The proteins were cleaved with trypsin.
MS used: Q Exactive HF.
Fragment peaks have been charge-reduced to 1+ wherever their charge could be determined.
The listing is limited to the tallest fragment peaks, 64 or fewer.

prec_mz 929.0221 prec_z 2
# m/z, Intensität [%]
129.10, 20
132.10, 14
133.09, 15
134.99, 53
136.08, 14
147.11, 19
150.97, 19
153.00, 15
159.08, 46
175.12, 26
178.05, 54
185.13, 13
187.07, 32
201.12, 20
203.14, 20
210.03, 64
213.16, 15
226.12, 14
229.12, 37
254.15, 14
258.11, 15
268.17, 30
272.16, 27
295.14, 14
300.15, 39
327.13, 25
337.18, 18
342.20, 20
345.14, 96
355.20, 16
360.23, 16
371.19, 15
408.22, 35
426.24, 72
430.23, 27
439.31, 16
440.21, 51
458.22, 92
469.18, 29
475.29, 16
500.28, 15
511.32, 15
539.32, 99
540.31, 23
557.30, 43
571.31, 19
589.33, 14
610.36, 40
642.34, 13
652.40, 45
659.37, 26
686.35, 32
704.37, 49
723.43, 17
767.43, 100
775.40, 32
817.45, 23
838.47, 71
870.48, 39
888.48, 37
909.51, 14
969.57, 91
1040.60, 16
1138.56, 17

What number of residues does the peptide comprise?
Length: 19 residues.

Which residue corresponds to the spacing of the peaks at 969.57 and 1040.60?
It works out to 71.03, which fits alanine (A) (residue mass 71.04).

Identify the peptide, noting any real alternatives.
#1 SAADIVFLAPGLSAIIDAL, confident

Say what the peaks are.
y1: 132.10
b2: 159.08
y2-H2O: 185.13
y2: 203.14
int. APG: 226.12
int. LSA-H2O: 254.15
int. AAD: 258.11
int. PGL: 268.17
int. LSA: 272.16
y3-H2O: 300.15
b4-H2O: 327.13
b4: 345.14
int. PGLS: 355.20
int. IVF: 360.23
int. PGLSA: 426.24
a5: 430.23
b5-H2O: 440.21
b5: 458.22
int. PGLSAI: 539.32
b6: 557.30
b7-H2O: 686.35
b7: 704.37
b8: 817.45
b9-H2O: 870.48
b9: 888.48
y10: 969.57
y11: 1040.60

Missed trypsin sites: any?
None were missed.

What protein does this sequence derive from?
Plasma membrane ATPase 1 (PMA1, P05030, Saccharomyces cerevisiae), residues 660 to 678 (shared; other genes: 1).

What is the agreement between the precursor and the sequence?
With a calculated m/z of 929.0220, the error comes to +0.1 ppm.